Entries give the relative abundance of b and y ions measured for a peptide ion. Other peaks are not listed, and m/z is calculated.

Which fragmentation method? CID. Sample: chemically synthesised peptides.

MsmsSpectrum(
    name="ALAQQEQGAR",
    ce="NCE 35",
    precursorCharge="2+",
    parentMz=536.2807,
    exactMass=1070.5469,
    mz=[444.220, 826.405, 688.337, 887.433, 560.279, 303.178, 816.396, 431.236, 408.702, 769.384, 185.128, 512.283, 500.762, 256.166, 384.224, 897.442, 175.119, 641.325, 246.156, 344.672],
    intensity=[999, 757, 494, 436, 329, 296, 273, 252, 183, 174, 152, 143, 136, 113, 108, 107, 69, 67, 45, 28],
    ion=["y8++", "b8+", "y6+", "y8+", "y5+", "y3+", "y7+", "y4+", "y7++", "b7+", "b2+", "b5+", "y9++", "b3+", "b4+", "b9+", "y1+", "b6+", "y2+", "y6++"]
)

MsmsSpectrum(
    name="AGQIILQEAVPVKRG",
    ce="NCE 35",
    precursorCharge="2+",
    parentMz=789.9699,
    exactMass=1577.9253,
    mz=[556.357, 1096.647, 983.563, 855.505, 726.462, 655.425, 1023.583, 924.515, 1209.731, 752.454, 483.293, 605.369, 370.208, 725.941, 661.911, 596.377, 853.478, 754.451, 257.124, 724.435, 548.827, 360.235, 459.304, 1322.815, 492.285, 1219.704, 674.403, 1120.636, 232.140, 428.256, 1347.799],
    intensity=[999, 422, 367, 273, 272, 209, 209, 196, 174, 111, 101, 99, 90, 83, 79, 74, 74, 45, 40, 38, 35, 31, 18, 17, 9, 9, 8, 7, 7, 6, 2],
    ion=["y5+", "y10+", "y9+", "y8+", "y7+", "y6+", "b10+", "b9+", "y11+", "b14++", "b5+", "y11++", "b4+", "y13++", "y12++", "b6+", "b8+", "y14++", "b3+", "b7+", "y10++", "y3+", "y4+", "y12+", "y9++", "b12+", "b13++", "b11+", "y2+", "y8++", "b13+"]
)

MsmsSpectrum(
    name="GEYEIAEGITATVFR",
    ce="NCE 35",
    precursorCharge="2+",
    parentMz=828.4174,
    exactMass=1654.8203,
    mz=[1064.573, 864.494, 993.536, 1177.658, 694.388, 792.341, 962.447, 663.298, 593.341, 522.303, 735.385, 479.177, 592.261, 1063.494, 1134.531, 807.472, 421.256, 322.187, 849.362, 1235.579, 799.907, 1306.700, 1334.647, 350.135, 589.332, 1481.716, 1469.763, 432.751, 404.240, 497.272, 1598.806],
    intensity=[999, 844, 816, 645, 575, 428, 315, 274, 223, 187, 181, 169, 167, 148, 141, 129, 80, 72, 70, 65, 63, 60, 52, 48, 45, 44, 10, 10, 9, 9, 2],
    ion=["y10+", "y8+", "y9+", "y11+", "y6+", "b7+", "b9+", "b6+", "y5+", "y4+", "y13++", "b4+", "b5+", "b10+", "b11+", "y7+", "y3+", "y2+", "b8+", "b12+", "y14++", "y12+", "b13+", "b3+", "y11++", "b14+", "y13+", "y8++", "y7++", "y9++", "y14+"]
)